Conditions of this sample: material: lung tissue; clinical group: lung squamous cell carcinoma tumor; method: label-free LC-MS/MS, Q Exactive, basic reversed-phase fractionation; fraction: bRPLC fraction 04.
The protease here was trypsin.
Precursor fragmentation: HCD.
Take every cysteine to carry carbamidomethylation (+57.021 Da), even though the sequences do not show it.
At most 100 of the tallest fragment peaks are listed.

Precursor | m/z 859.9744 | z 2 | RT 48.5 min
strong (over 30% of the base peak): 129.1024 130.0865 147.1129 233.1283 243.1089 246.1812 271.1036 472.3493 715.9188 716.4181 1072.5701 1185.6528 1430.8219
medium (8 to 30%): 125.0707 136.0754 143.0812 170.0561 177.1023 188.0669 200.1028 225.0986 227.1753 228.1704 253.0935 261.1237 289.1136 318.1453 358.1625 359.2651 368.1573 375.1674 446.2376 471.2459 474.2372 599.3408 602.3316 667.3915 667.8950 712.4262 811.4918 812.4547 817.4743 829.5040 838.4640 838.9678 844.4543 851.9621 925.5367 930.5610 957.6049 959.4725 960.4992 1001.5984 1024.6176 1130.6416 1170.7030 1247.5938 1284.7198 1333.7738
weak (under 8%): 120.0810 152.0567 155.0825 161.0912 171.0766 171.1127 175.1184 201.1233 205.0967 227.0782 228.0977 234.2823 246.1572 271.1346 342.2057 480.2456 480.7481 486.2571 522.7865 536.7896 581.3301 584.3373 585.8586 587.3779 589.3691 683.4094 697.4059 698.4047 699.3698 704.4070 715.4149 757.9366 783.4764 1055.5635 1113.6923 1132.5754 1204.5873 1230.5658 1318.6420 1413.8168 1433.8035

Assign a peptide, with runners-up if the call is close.
[Carbamyl]-GSTPYGGVKLEDLIVK [highly likely, 90%]

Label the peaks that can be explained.
129.1024 (y1-H2O) | 130.0865 (y1-NH3) | 136.0754 (imm Y) | 147.1129 (y1) | 170.0561 (b2-H2O) | 188.0669 (b2) | 227.1753 (internal-LI) | 228.1704 (y2-H2O) | 246.1812 (y2) | 261.1237 (a3) | 271.1036 (b3-H2O) | 289.1136 (b3) | 318.1453 (internal-PYG) | 342.2057 (internal-DLI) | 358.1625 (internal-LED) | 359.2651 (y3) | 368.1573 (b4-H2O) | 375.1674 (internal-PYGG) | 471.2459 (internal-LEDL) | 472.3493 (y4) | 474.2372 (internal-PYGGV) | 486.2571 (internal-KLED) | 585.8586 (y11²⁺) | 587.3779 (y5) | 602.3316 (internal-PYGGVK) | 667.3915 (y12²⁺) | 667.8950 (y12²⁺ iso1) | 698.4047 (y6-H2O) | 715.9188 (y13²⁺) | 716.4181 (y6) | 757.9366 (y14-NH3²⁺) | 811.4918 (y7-H2O) | 829.5040 (y7) | 957.6049 (y8) | 1113.6923 (y10) | 1132.5754 (b11) | 1170.7030 (y11) | 1230.5658 (b12-NH3) | 1247.5938 (b12) | 1333.7738 (y12) | 1430.8219 (y13)

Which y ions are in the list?
y1, y2, y3, y4, y5, y6, y7, y8, y10, y11, y12 and y13.

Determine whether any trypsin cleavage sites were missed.
The missed-cleavage count is 1, with no cut after K9.